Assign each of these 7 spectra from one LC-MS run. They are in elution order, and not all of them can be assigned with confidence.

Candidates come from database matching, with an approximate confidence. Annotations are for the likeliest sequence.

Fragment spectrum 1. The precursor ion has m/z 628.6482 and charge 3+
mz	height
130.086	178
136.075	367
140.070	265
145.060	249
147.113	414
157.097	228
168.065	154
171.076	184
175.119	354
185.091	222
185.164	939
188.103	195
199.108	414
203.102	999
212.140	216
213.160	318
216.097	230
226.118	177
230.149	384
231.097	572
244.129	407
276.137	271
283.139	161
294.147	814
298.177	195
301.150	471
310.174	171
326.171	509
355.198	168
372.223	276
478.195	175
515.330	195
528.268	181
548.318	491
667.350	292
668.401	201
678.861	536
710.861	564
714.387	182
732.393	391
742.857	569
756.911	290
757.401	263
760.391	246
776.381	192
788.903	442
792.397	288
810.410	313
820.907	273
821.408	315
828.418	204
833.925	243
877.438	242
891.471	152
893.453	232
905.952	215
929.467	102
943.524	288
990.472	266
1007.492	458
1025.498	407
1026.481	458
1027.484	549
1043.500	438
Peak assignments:
147.113	y1
294.147	y2
732.393	y6
742.857	y13++
792.397	y14++
820.907	y15++
145.060	b2
244.129	b3
301.150	b4
130.086	y1-NH3
230.149	y2-CH4SO
276.137	y2-H2O
668.401	y6-CH4SO
714.387	y6-H2O
710.861	y13-CH4SO++
760.391	y14-CH4SO++
788.903	y15-CH4SO++
226.118	b3-H2O
283.139	b4-H2O
326.171	PDL internal
821.408	y15++ iso1
Plausible peptides:
#1 SGVGVSSM(diox)GVMKPDLIM(ox)K 20%
#2 SGVGVSSMGVM(diox)KPDLIM(ox)K 20%
#3 something unlisted 60%
Neutral mass: 1882.923 Da

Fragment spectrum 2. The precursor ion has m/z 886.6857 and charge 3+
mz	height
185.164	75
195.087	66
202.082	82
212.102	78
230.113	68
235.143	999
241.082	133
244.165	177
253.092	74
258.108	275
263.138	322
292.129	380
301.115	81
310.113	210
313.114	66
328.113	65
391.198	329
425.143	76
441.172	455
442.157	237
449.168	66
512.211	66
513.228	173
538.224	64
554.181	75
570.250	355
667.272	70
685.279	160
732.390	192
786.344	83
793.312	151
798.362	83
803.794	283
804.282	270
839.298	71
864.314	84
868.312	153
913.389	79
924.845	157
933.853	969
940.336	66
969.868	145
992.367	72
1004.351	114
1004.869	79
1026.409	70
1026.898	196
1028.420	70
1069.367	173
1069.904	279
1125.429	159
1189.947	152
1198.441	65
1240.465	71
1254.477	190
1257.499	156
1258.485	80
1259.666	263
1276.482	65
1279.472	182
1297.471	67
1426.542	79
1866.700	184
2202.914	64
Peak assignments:
513.228	y4
570.250	y5
685.279	y6
798.362	y7
913.389	y8
1028.420	y9
1279.472	y12
1426.542	y13
1866.700	y19
933.853	y19++
1026.409	y22++
1069.904	y23++
1198.441	y25++
263.138	b2
391.198	b3
667.272	y6-H2O
924.845	y19-H2O++
1125.429	y24-H2O++
1189.947	y25-NH3++
235.143	a2
195.087	GH internal
202.082	SGG internal
212.102	PGG internal
230.113	QE-CO internal
253.092	HD internal
258.108	QE internal
292.129	YQ internal
310.113	DGH internal
425.143	DGHD internal
441.172	PGGGGD internal
Plausible peptides:
#1 VYQESGGAPGGGGDFGGDDDLDGHDEL, carrying a sodium ion in place of a proton (+21.982 Da) at an undetermined site 90%
Protein's organism: Phaeocystis antarctica
Neutral mass: 2657.035 Da

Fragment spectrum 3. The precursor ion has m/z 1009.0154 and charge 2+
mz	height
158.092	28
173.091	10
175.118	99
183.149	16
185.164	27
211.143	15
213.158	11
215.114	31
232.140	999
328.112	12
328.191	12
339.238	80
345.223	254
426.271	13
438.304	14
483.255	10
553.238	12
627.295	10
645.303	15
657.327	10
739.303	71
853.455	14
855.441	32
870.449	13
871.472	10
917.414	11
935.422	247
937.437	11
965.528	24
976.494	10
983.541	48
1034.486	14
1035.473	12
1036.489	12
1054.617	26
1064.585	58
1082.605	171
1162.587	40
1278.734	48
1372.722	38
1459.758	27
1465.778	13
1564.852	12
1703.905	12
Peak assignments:
175.118	y1
232.140	y2
345.223	y3
553.238	y5
739.303	y7
935.422	y9
1034.486	y10
1162.587	y11
1372.722	y13
1459.758	y14
213.158	b2
645.303	b6
855.441	b8
983.541	b9
1082.605	b10
1278.734	b12
158.092	y1-NH3
215.114	y2-NH3
917.414	y9-H2O
627.295	b6-H2O
965.528	b9-H2O
1064.585	b10-H2O
185.164	a2
1054.617	a10
183.149	PI-CO internal
211.143	PI internal
339.238	PIK internal
426.271	SPIK internal
438.304	PIKV internal
Plausible peptides:
#1 VLDTESPIKVPVGEGC(triox)LGR 85%
#2 something unlisted 15%
Mass error: -1.7 ppm
Bonds covered: 11 of 18
Protein's organism: Phaeocystis antarctica
Neutral mass: 2016.016 Da

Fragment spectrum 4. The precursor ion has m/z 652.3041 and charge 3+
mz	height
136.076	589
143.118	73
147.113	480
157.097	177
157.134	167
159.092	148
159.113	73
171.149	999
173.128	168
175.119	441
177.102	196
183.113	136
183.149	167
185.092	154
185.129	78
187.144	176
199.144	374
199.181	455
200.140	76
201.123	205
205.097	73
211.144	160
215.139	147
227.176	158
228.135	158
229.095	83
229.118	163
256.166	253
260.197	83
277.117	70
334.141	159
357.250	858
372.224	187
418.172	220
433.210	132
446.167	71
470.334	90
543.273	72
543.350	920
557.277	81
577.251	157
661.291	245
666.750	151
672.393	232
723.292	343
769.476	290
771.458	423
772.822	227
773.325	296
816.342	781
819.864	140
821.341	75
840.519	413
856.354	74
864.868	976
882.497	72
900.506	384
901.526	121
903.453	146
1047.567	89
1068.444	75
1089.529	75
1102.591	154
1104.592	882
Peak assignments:
175.119	y1
661.291	y5
666.750	y10++
723.292	y11++
772.822	y12++
816.342	y13++
864.868	y14++
227.176	b2
856.354	y14-NH3++
199.181	a2
557.277	PSVIC(cam) internal
773.325	y12++ iso1
Plausible peptides:
#1 ILPSVIC(cam)C(cam)TLDEENNR with a sodium ion in place of a proton (+21.982 Da) (unlocalised) 40%
#2 something unlisted 60%
Neutral mass: 1953.890 Da

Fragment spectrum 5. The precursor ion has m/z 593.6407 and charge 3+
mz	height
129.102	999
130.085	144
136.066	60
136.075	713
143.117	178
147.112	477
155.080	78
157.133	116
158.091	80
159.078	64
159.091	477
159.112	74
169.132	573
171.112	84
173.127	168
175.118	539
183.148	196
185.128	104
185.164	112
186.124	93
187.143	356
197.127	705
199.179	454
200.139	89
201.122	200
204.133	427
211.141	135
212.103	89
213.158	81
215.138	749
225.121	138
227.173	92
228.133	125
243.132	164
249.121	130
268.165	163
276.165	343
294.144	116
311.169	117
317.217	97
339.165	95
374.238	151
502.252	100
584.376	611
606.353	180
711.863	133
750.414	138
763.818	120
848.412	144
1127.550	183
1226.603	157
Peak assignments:
147.112	y1
204.133	y2
317.217	y3
159.112	y3++
374.238	y4
584.376	y6
1127.550	y10
1226.603	y11
711.863	y13++
243.132	b2
129.102	y1-H2O
130.085	y1-NH3
186.124	y2-H2O
225.121	b2-H2O
339.165	b3-H2O
215.138	a2
228.133	GIG internal
268.165	PLG internal
311.169	NPV internal
136.075	Imm-Y
159.091	Imm-W
Plausible peptides:
#1 ELNPVVGYWDPLGIGK with a sodium ion in place of a proton (+21.982 Da); the site is not settled 90%
Protein's organism: Phaeocystis antarctica
Neutral mass: 1777.900 Da

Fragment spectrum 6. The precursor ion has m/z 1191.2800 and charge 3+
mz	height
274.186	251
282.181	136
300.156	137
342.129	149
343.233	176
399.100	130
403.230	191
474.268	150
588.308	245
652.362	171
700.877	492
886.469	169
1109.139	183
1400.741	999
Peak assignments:
274.186	y2
403.230	y3
474.268	y4
588.308	y5
886.469	y8
300.156	b3
652.362	b7
1400.741	b14
282.181	PAL internal
Plausible peptides:
#1 GLEAPALLTNGVYTPLAGQSVEQEVM(ox)NALNAEVR selected as M+1 55%
#2 something unlisted 45%
Neutral mass: 3570.818 Da (M+1 peak)

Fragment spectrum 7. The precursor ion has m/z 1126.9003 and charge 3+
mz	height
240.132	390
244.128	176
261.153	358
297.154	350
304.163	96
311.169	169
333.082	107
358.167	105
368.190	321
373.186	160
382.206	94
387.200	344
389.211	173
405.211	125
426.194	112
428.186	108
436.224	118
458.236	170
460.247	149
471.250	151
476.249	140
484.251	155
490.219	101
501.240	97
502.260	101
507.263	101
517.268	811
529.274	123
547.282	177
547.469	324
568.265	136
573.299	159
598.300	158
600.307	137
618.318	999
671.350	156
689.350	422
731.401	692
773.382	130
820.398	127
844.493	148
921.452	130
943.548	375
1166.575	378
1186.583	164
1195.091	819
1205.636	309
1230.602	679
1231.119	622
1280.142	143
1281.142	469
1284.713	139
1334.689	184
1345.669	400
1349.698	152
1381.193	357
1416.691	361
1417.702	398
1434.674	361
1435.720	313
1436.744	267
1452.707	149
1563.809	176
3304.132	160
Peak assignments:
1280.142	y23++
1345.669	y24++
1381.193	y25++
358.167	b3
618.318	b5
689.350	b6
820.398	b7
1195.091	b21++
1563.809	y14-NH3
600.307	b5-H2O
671.350	b6-H2O
1186.583	b21-NH3++
1435.720	b26-H2O++
Plausible peptides:
#1 DEIFIAMGKALDFIDPDKLSM(ox)SVVLTAMNR with a sodium ion in place of a proton (+21.982 Da) (unlocalised) 20%
#2 DEIFIAMGKALDFIDPDKLSMSVVLTAM(ox)NR, carrying a sodium ion in place of a proton (+21.982 Da) at an undetermined site 20%
#3 something unlisted 60%
Neutral mass: 3377.679 Da

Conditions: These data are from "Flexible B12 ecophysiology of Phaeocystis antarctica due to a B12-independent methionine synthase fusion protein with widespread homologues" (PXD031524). The origin of the sample is Phaeocystis antarctica. Cleavage enzyme: trypsin. Tandem mass spectra were obtained on Q Exactive.